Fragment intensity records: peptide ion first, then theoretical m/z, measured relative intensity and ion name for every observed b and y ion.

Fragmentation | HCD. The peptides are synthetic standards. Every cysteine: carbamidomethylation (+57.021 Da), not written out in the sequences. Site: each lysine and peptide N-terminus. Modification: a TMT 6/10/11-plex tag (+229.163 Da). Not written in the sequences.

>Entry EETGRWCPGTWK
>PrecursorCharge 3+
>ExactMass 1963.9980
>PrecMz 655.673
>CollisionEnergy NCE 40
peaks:
1589.737|0.030 = b11
1403.657|0.050 = b10
1376.709|0.030 = y9
1302.610|0.040 = b9
1163.587|0.100 = y7
1148.536|0.040 = b7
988.505|0.040 = b6
977.508|0.160 = y6
817.477|1.000 = y5
803.904|0.170 = y11(2+)
802.426|0.070 = b5
795.372|0.090 = b11(2+)
739.382|0.180 = y10(2+)
720.424|0.380 = y4
702.332|0.060 = b10(2+)
660.348|0.120 = y8(2+)
651.809|0.070 = b9(2+)
646.325|0.230 = b4
589.303|0.240 = b3
574.771|0.070 = b7(2+)
562.355|0.480 = y2
494.756|0.030 = b6(2+)
489.257|0.080 = y6(2+)
488.255|0.340 = b2
409.242|0.070 = y5(2+)
401.716|0.270 = b5(2+)
376.276|0.790 = y1
359.213|0.320 = b1

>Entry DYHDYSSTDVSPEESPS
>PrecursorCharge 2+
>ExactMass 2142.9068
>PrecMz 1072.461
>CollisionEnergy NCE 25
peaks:
1499.649|0.210 = b11
1412.617|0.230 = b10
1313.548|0.130 = b9
1198.521|0.040 = b8
1134.480|0.010 = y11
1097.474|0.040 = b7
1019.939|0.050 = b16(2+)
1010.442|0.070 = b6
971.413|1.000 = b15(2+)
946.400|0.010 = y9
927.897|0.660 = b14(2+)
923.410|0.090 = b5
863.376|0.230 = b13(2+)
831.373|0.040 = y8
798.854|0.060 = b12(2+)
760.346|0.150 = b4
750.328|0.360 = b11(2+)
732.305|0.430 = y7
706.812|0.220 = b10(2+)
657.278|0.210 = b9(2+)
645.273|0.940 = y6
508.260|0.020 = b2
419.177|0.040 = y4
345.197|0.070 = b1
290.135|0.190 = y3
203.103|0.430 = y2

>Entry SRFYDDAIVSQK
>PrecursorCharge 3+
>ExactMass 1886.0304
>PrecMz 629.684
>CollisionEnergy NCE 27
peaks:
1197.610|0.080 = b8
1084.526|0.060 = b7
989.583|0.160 = y7
874.556|0.370 = y6
803.519|0.060 = y5
756.388|0.100 = b11(2+)
692.359|0.210 = b10(2+)
690.435|0.380 = y4
648.843|1.000 = b9(2+)
599.309|0.750 = b8(2+)
591.366|0.830 = y3
542.767|0.270 = b7(2+)
507.248|1.000 = b6(2+)
504.334|0.250 = y2
449.735|0.500 = b5(2+)
376.276|0.290 = y1
345.721|0.110 = y4(2+)
296.187|0.070 = y3(2+)
252.671|0.040 = y2(2+)

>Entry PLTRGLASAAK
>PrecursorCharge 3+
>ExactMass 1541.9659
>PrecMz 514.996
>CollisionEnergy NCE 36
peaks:
1167.705|0.105 = b10
1096.668|0.053 = b9
938.598|0.053 = b7
867.561|0.053 = b6
846.525|0.421 = y7
789.503|0.158 = y6
676.419|0.684 = y5
608.882|0.158 = y10(2+)
605.382|1.000 = y4
584.356|0.211 = b10(2+)
552.340|0.158 = y9(2+)
548.837|0.211 = b9(2+)
541.355|0.211 = b3
518.350|0.684 = y3
513.319|0.211 = b8(2+)
469.803|0.053 = b7(2+)
447.313|0.842 = y2
440.307|0.211 = b2
377.742|0.053 = b5(2+)
376.276|0.684 = y1
349.232|0.263 = b4(2+)

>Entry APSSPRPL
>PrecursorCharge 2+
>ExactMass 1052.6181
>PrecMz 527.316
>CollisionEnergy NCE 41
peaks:
825.478|0.190 = b6
753.425|1.000 = y7
669.377|0.060 = b5
656.373|0.150 = y6
572.324|0.760 = b4
569.341|0.110 = y5
485.292|0.240 = b3
482.309|0.180 = y4
413.243|0.400 = b6(2+)
398.260|0.070 = b2
301.207|0.900 = b1
229.155|0.900 = y2

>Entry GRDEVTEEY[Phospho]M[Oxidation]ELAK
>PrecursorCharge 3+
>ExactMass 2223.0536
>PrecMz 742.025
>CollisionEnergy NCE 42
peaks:
1145.564|0.090 = b8
1016.521|0.120 = b7
786.431|0.040 = b5
694.800|0.150 = b9(2+)
689.440|0.260 = y4
687.362|0.100 = b4
573.285|0.480 = b8(2+)
560.397|0.480 = y3
558.320|0.210 = b3
508.764|0.310 = b7(2+)
447.313|1.000 = y2
444.243|0.070 = b6(2+)
443.293|0.050 = b2
393.719|0.100 = b5(2+)
376.276|0.820 = y1
344.185|0.430 = b4(2+)
287.192|0.050 = b1
279.664|0.320 = b3(2+)
222.150|0.080 = b2(2+)

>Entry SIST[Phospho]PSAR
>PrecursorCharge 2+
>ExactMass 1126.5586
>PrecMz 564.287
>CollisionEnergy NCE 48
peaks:
517.318|0.130 = b3
430.286|0.230 = b2
317.202|0.710 = b1
246.156|0.110 = y2
175.119|1.000 = y1